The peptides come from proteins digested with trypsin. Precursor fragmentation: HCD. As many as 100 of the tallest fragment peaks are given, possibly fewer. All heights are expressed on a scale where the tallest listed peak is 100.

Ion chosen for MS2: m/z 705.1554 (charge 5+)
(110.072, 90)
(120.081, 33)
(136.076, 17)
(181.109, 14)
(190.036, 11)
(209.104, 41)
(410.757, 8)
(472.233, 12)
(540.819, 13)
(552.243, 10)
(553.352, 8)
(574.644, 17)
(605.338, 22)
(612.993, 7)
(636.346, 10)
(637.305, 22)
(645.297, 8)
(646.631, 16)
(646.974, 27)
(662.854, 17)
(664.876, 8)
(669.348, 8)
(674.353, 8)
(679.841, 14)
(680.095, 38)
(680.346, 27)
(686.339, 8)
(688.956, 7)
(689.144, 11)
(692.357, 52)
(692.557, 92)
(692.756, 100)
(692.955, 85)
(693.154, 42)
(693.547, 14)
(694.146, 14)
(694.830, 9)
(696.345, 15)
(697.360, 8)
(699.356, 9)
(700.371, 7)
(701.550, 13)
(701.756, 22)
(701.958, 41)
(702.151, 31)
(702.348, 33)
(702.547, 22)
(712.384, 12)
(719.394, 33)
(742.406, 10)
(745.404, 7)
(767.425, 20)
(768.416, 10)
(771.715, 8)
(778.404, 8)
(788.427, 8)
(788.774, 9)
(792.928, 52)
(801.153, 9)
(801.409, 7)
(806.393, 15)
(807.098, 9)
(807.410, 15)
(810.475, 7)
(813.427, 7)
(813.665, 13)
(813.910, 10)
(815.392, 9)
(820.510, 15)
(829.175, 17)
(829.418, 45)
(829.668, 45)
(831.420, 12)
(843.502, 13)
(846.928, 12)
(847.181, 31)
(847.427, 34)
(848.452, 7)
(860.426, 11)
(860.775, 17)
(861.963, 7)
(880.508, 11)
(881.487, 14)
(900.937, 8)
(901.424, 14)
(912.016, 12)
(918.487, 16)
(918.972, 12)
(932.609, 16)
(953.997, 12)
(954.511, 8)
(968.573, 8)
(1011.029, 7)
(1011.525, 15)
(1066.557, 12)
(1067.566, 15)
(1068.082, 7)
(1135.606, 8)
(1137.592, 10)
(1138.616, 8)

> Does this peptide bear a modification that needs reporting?
Yes: oxidation on M4 and carbamidomethylation on C9.

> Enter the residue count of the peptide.
The peptide is 31 residues long.

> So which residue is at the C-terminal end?
Arginine [R].

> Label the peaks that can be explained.
H immonium at 110.072, F immonium at 120.081, a2 at 181.109, b2 at 209.104, b8++ at 472.233, y10++ at 540.819, b9++ at 552.243, y5 at 553.352, y15+++ at 574.644, y11++ at 605.338, y18+++ at 636.346, b10++ at 645.297, b17+++ at 646.631, y12++ at 662.854, b6 at 669.348, y19+++ at 674.353, precursor-CH4SO^5 at 692.357, precursor-CH4SO^5 isotope at 692.557, precursor-CH4SO^5 2nd isotope at 692.756, precursor-CH4SO^5 3rd isotope at 692.955, b11++ at 694.830, precursor-H2O^5 at 701.550, precursor-NH3^5 at 701.756, precursor-NH3^5 isotope at 701.958, y13++ at 719.394, b7-CH4SO at 742.406, a7 at 778.404, y14++ at 792.928, b7 at 806.393, y22+++ at 807.098, y23+++ at 860.426, b16++ at 900.937, y17++ at 918.487, y18++ at 953.997, y19++ at 1011.029, y19++ isotope at 1011.525, y20++ at 1067.566

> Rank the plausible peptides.
HALM[Oxidation]SLHHC[Carbamidomethyl]WVLNAGGHFIDENGSRLPAIPR (very high)

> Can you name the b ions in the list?
b2, b6, b7, b8, b9, b10, b11, b16 and b17.